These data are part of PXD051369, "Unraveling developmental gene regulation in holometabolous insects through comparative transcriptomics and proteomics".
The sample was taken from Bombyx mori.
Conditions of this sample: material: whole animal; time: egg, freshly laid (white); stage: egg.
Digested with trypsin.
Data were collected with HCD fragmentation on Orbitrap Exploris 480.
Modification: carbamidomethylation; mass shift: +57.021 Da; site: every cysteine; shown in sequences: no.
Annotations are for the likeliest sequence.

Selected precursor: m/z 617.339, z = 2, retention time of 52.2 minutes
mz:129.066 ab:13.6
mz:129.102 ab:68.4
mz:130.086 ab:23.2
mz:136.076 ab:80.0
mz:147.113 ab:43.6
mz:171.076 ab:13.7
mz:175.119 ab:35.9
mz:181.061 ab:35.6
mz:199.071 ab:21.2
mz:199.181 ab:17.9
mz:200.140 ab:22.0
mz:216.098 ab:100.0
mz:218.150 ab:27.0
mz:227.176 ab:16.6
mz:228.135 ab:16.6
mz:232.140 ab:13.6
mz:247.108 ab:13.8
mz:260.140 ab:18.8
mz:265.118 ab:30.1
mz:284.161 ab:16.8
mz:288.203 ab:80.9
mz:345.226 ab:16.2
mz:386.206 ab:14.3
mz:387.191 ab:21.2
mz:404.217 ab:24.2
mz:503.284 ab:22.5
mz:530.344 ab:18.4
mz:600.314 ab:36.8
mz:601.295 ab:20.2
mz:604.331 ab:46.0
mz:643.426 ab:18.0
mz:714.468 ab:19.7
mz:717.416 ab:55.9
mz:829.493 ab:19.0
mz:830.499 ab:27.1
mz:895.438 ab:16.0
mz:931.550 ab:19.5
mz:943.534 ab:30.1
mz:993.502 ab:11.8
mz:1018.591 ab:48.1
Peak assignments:
y1 +K: 147.11
y3 +QE: 404.22
y4 +V: 503.28
y5 +T: 604.33
y6 +I: 717.42
y7 +I: 830.50
y8 +T: 931.55
b2 +SQ: 216.10
y1-H2O: 129.10
y1-NH3: 130.09
y3-H2O: 386.21
y3-NH3: 387.19
b2-NH3: 199.07
Rank 1: SQSTIITVQEK
Estimated confidence: 99%
Modified residues: none; Chemical formula: C52H92N14O20; Calculated monoisotopic mass: 1232.6612 Da; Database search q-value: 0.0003; Precursor neutral mass: 1232.663 Da; Order not fixed by the main ion series: S1-Q2, Q9-E10